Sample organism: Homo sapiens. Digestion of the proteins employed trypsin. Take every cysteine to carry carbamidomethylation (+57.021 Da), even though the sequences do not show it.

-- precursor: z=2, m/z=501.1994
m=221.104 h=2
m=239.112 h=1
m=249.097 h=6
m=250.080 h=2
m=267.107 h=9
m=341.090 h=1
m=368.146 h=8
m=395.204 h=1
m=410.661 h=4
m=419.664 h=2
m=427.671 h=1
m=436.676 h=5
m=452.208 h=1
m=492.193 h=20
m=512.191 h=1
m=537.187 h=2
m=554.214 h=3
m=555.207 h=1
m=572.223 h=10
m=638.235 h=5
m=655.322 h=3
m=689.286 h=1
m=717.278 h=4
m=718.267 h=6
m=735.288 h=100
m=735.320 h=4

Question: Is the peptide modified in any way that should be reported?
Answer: Yes, the peptide carries phosphorylation on Y4.

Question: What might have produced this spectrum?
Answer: EHPY[Phospho]GRY (prob. 99%)

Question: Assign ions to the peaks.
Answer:
395.204: y3 +GRY
638.235: y4 +Y[Phospho]
735.288: y5 +P
368.146: y5++
436.676: y6++ +H
267.107: b2 +EH
410.661: b6++
718.267: y5-NH3
249.097: b2-H2O
239.112: a2
452.208: parent-H3PO4++
492.193: parent-H2O++
341.090: internal-PY[Phospho]
554.214: internal-PY[Phospho]GR